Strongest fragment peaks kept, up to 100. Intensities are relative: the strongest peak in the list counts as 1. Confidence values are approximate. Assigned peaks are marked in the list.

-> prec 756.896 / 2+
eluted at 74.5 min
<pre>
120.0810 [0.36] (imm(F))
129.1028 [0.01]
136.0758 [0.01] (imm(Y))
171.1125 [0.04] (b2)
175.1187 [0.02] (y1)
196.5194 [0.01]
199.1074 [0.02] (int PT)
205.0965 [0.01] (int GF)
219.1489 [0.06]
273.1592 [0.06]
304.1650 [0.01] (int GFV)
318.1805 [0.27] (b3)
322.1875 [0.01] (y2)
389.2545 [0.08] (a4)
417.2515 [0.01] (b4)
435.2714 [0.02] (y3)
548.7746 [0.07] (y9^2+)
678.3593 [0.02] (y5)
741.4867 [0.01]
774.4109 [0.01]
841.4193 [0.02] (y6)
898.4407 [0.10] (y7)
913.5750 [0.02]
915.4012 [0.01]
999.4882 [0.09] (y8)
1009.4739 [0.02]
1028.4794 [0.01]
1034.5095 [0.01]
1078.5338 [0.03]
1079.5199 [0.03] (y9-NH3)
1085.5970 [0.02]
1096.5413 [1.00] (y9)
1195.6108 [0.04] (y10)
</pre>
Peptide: LGFVPTGYNEIFR [99%]
Elemental formula: C72H105N17O19; Backbone bonds with an ion: 10 of 12; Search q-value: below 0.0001; Protein match: Uncharacterized protein (SMACR_00023, A0A8S8ZL24); Location: 97-109; Measured neutral mass: 1511.777 Da; Residues the ladder does not order: L1-G2, N9-E10

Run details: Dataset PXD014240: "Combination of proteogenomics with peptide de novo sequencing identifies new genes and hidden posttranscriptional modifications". The biological material was derived from Sordaria macrospora. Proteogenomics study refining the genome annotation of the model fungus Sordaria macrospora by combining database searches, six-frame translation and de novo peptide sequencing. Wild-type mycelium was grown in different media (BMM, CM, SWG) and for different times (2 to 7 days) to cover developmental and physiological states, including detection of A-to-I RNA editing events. Recorded for this sample: strain: R19027 (wild type); genotype: wild type; genome: PRJNA391581; material: mycelium; time: 7 days; medium: BMM liquid medium; method: trypsin digestion, pH 8. The proteins underwent trypsin digestion.